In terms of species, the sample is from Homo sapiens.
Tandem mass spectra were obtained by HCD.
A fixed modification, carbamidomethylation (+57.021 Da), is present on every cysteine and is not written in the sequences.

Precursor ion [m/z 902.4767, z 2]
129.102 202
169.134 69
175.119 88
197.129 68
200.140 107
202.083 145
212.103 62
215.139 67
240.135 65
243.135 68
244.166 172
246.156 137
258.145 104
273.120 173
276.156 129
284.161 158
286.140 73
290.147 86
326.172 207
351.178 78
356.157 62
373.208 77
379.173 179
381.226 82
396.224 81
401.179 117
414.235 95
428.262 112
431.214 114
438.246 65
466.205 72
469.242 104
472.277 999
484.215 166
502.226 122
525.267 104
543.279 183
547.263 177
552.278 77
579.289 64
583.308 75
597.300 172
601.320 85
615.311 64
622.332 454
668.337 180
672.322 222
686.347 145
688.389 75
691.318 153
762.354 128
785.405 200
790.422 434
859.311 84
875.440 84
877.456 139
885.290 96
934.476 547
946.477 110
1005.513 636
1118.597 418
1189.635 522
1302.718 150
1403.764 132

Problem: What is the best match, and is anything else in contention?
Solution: SGGAQTLALAGSPAPSGHPK (fairly confident)

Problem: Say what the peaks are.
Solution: 129.10 is y1-H2O, 197.13 is internal TL-H2O, 202.08 is b3, 215.14 is internal TL, 244.17 is y2, 273.12 is b4, 379.17 is internal PSGH, 381.23 is y3, 401.18 is b5, 414.24 is internal AQTL, 438.25 is y4, 484.22 is b6-H2O, 502.23 is b6, 547.26 is internal PAPSGH, 597.30 is b7-H2O, 615.31 is b7, 622.33 is y6, 668.34 is b8-H2O, 686.35 is b8, 790.42 is y8, 877.46 is y9, 934.48 is y10, 1005.51 is y11, 1118.60 is y12, 1189.64 is y13, 1302.72 is y14, 1403.76 is y15

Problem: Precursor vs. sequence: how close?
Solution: Theoretical m/z 902.4710; mass error +6.3 ppm.